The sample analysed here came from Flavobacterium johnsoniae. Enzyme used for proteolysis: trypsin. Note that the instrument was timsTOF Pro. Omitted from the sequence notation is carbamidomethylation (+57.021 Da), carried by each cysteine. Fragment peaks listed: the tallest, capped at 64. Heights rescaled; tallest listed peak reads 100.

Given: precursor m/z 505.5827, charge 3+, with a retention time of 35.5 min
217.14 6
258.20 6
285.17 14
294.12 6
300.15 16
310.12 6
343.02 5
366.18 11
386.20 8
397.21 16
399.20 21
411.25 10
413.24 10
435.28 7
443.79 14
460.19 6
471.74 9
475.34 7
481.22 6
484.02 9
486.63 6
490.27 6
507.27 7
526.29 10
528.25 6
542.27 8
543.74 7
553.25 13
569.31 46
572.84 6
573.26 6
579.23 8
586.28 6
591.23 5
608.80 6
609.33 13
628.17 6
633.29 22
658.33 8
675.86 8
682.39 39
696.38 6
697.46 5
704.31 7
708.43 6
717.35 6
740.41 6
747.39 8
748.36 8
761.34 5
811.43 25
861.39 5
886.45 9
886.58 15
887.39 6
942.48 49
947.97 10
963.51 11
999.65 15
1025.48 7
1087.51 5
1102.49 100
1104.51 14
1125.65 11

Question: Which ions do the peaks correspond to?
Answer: {"b3": 300.15, "internal IHD": 366.18, "y7-H2O²⁺": 397.21, "y3": 399.20, "b4": 413.24, "y8²⁺": 471.74, "y5": 569.31, "b5": 573.26, "y6": 682.39, "b6": 704.31, "y7": 811.43, "y8": 942.48, "y9": 1102.49}

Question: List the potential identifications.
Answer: AEVLCMELGIHDK
Match probability: 99%
Also possible: nothing close

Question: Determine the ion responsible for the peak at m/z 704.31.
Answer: At m/z 704.31: b6, corresponding to the first 6 residues (AEVLCM), charge 1+.

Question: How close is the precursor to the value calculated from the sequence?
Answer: The calculated m/z comes out at 505.5829, for an error of -0.4 ppm.